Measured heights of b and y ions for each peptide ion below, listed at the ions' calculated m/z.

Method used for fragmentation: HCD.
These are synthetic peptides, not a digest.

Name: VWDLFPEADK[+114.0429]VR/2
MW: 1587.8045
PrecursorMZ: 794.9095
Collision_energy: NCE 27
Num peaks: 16
175.1190 10 y1
286.1550 100 b2
401.1819 360 b3
464.7460 50 y7(2+)
514.2660 120 b4
516.3253 20 y3
538.2802 30 y8(2+)
631.3522 20 y4
661.3344 90 b5
702.3893 40 y5
745.3754 10 y11(2+)
831.4319 20 y6
928.4847 999 y7
1075.5531 230 y8
1188.6372 60 y9
1303.6641 120 y10

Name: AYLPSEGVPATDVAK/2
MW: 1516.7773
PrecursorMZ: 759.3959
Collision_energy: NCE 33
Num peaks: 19
147.1128 30 y1
218.1499 40 y2
235.1077 639 b2
317.2183 50 y3
348.1918 60 b3
351.1951 10 y7(2+)
432.2453 30 y4
533.2930 50 y5
537.2773 10 y11(2+)
585.8037 490 y12(2+)
604.3301 20 y6
642.3457 110 y13(2+)
701.3828 999 y7
800.4512 50 y8
857.4727 190 y9
986.5153 110 y10
1073.5474 170 y11
1170.6001 470 y12
1283.6842 20 y13

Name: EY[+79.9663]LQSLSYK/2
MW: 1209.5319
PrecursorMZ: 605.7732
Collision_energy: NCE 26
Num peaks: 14
147.1128 140 y1
310.1761 220 y2
373.0795 170 b2
397.2082 709 y3
419.7371 10 y7(2+)
486.1636 70 b3
510.2922 230 y4
597.3243 999 y5
614.2222 30 b4
701.2542 10 b5
725.3828 380 y6
814.3383 10 b6
838.4669 330 y7
1081.4966 40 y8

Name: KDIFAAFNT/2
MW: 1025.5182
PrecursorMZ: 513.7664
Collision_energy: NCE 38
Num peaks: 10
120.0655 999 y1
234.1084 425 y2
244.1292 893 b2
357.2133 468 b3
381.1768 21 y3
504.2816 298 b4
575.3188 489 b5
646.3559 744 b6
793.4243 170 b7
907.4672 21 b8

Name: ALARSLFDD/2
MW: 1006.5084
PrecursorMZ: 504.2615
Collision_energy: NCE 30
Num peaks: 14
134.0448 500 y1
185.1284 380 b2
249.0717 939 y2
256.1656 40 b3
396.1401 120 y3
412.2667 80 b4
437.7427 20 b8(2+)
499.2987 90 b5
612.3828 729 b6
752.3574 110 y6
759.4512 949 b7
823.3945 999 y7
874.4781 539 b8
936.4785 70 y8

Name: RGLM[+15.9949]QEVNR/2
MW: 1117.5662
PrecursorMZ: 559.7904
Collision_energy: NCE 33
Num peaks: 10
175.1190 999 y1
366.1789 91 b6(2+)
388.2303 545 y3
474.2493 91 b4
602.3079 91 b5
645.3315 182 y5
731.3505 363 b6
830.4189 182 b7
944.4619 272 b8
962.4724 272 y8

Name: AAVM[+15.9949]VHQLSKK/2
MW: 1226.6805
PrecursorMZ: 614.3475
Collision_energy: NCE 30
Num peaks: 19
143.0815 110 b2
147.1128 509 y1
242.1499 160 b3
275.2078 90 y2
362.2398 270 y3
389.1853 380 b4
475.3239 270 y4
488.2537 110 b5
493.7762 440 y8(2+)
543.3104 999 y9(2+)
578.8290 290 y10(2+)
603.3824 160 y5
625.3126 130 b6
740.4413 809 y6
753.3712 120 b7
839.5098 450 y7
866.4553 290 b8
953.4873 160 b9
986.5452 390 y8

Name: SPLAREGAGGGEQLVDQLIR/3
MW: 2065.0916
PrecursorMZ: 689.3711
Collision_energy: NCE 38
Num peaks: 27
175.1190 350 y1
185.0921 180 b2
288.2030 160 y2
298.1761 120 b3
369.2133 20 b4
401.2871 100 y3
477.2436 20 b11(2+)
525.3143 90 b5
529.3456 709 y4
541.7649 80 b12(2+)
605.7942 90 b13(2+)
644.3726 849 y5
654.3569 70 b6
711.3784 80 b7
743.4410 999 y6
769.3839 30 b16(2+)
782.4155 120 b8
839.4370 140 b9
849.4501 20 y16(2+)
856.5251 579 y7
884.9686 80 y17(2+)
896.4584 140 b10
941.5107 130 y18(2+)
953.4799 310 b11
984.5837 170 y8
1082.5225 500 b12
1210.5811 170 b13

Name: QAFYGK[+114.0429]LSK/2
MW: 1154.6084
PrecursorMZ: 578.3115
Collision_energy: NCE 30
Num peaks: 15
147.1128 170 y1
200.1030 240 b2
234.1448 280 y2
347.1714 170 b3
347.2289 200 y3
405.2294 150 y6(2+)
478.7636 110 y7(2+)
514.2822 10 y8(2+)
567.2562 20 b5
589.3668 160 y4
646.3882 999 y5
809.4516 669 y6
956.5200 619 y7
1009.5101 20 b8
1027.5571 120 y8

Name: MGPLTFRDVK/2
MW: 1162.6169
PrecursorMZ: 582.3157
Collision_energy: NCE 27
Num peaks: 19
147.1128 250 y1
189.0692 50 b2
246.1812 999 y2
286.1220 140 b3
361.2082 20 y3
399.2061 30 b4
459.7287 40 b8(2+)
488.2847 949 y8(2+)
500.2537 30 b5
509.2629 30 b9(2+)
516.7955 619 y9(2+)
664.3777 190 y5
765.4254 350 y6
803.4233 20 b7
878.5094 110 y7
918.4502 969 b8
975.5622 90 y8
1017.5186 190 b9
1032.5836 160 y9